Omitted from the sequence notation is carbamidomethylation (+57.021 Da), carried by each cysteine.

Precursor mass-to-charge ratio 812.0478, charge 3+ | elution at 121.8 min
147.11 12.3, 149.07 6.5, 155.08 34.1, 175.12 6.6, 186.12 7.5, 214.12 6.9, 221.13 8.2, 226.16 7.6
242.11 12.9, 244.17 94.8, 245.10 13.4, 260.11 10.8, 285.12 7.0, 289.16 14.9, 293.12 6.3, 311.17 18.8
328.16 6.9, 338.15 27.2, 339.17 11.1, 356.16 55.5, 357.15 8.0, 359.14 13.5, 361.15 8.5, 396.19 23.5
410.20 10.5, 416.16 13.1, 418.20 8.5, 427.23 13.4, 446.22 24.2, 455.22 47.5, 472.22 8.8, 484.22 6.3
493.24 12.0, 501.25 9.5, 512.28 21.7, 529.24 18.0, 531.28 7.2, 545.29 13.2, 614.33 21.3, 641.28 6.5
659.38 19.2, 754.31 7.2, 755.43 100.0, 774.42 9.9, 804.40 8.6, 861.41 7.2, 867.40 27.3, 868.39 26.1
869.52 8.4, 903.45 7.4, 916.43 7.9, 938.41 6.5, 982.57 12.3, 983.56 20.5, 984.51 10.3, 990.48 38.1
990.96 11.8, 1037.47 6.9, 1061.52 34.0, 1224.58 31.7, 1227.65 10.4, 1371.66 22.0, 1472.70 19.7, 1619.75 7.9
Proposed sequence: (+26.02)-AGSNVMQTFTFYASEDKLENR, 90%
PTMs: an acetaldehyde adduct on the N-terminus
Theoretical neutral mass: 2433.1271 Da
Precursor error: -2.3 ppm
Intensity explained: 40%
Backbone bonds with an ion: 17 of 20
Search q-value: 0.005
Order taken from the database: A1-G2, M6-T8
What each peak is:
- b2, 155.08
- y1, 175.12
- a3, 214.12
- b3, 242.11
- y2, 289.16
- a4, 328.16
- b4-H2O, 338.15
- b4, 356.16
- internal-MQT, 361.15
- y3, 418.20
- a5, 427.23
- b5, 455.22
- y4, 531.28
- y5, 659.38
- y6, 774.42
- y7, 903.45
- y15-NH3^2, 916.43
- y8, 990.48
- y9, 1061.52
- y10, 1224.58
- y11, 1371.66
- y12, 1472.70
- y13, 1619.75

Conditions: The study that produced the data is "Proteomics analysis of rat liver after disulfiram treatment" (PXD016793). The sample derives from Rattus norvegicus. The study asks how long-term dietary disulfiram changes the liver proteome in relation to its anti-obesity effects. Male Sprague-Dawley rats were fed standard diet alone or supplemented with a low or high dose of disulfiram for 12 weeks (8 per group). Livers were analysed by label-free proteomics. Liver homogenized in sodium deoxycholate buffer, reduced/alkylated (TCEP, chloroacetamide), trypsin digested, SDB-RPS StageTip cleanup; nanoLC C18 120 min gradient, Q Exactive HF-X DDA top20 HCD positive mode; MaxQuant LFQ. Recorded for this sample: strain: Sprague-Dawley; material: liver; treatment: disulfiram; dose: 100 mg/kg body weight; medium: standard diet; time: 12 weeks. enzyme=trypsin. Method used for fragmentation: HCD.